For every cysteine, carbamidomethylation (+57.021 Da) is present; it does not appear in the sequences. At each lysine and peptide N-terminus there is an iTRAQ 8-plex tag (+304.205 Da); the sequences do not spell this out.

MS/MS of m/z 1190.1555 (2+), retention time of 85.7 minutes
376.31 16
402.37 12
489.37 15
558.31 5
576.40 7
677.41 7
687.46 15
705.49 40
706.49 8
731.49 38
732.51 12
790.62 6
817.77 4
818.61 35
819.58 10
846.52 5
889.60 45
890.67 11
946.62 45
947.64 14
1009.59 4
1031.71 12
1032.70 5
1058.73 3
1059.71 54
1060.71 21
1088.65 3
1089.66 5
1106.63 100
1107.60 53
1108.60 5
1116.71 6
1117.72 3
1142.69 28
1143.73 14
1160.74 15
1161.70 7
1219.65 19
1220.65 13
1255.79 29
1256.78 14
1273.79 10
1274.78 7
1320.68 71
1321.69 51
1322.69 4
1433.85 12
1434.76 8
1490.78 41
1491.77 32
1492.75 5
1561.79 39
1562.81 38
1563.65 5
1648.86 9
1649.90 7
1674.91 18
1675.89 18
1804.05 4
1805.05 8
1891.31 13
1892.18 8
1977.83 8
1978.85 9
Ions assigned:
mz,ion
1106.63,y9
1320.68,y11
1059.71,b8
1107.60,y9 13C
1321.69,y11 13C
889.60,b6
946.62,b7
1490.78,y13
705.49,b4
1561.79,y14
1562.81,y14 13C
731.49,y6
818.61,b5
1491.77,y13 13C
1255.79,b10-H2O
1142.69,b9-H2O
1060.71,b8 13C
1219.65,y10
1674.91,y15
1675.89,y15 13C
376.31,b1
489.37,b2
1160.74,b9
687.46,b4-H2O
1143.73,b9-H2O 13C
1256.78,b10-H2O 13C
947.64,b7 13C
1220.65,y10 13C
732.51,y6 13C
1031.71,a8
1433.85,y12
402.37,y3
890.67,b6 13C
1273.79,b10
819.58,b5 13C
1648.86,b13
1434.76,y12 13C
706.49,b4 13C
1274.78,b10 13C
677.41,a4
576.40,b3
1649.90,b13 13C
1161.70,b9 13C
790.62,a5
846.52,y7
558.31,b3-H2O
1089.66,y9-NH3
1804.05,y16
1009.59,y8
1088.65,y9-H2O
Suggested sequence: ALSEIAGITLPYDTLDQVR (almost certain, 99%)
Modifications: only the fixed ones; Error: -1.5 ppm; Cleavages seen: 14 of 18; Protein match: NADH-ubiquinone oxidoreductase 75 kDa subunit, mitochondrial (Ndufs1, Q66HF1); Location: 625-643; Residues whose order the peaks leave open: T14-D16, Q17-R19

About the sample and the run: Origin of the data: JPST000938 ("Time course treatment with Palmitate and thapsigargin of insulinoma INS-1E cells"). Sample source (organism): Rattus rattus. Recorded for this sample: material: INS-1E insulinoma cells; strain: INS-1E. Protease for the digest: trypsin. Measured on LTQ Orbitrap Velos (CID). Fragment tolerance: 0.5 m/z.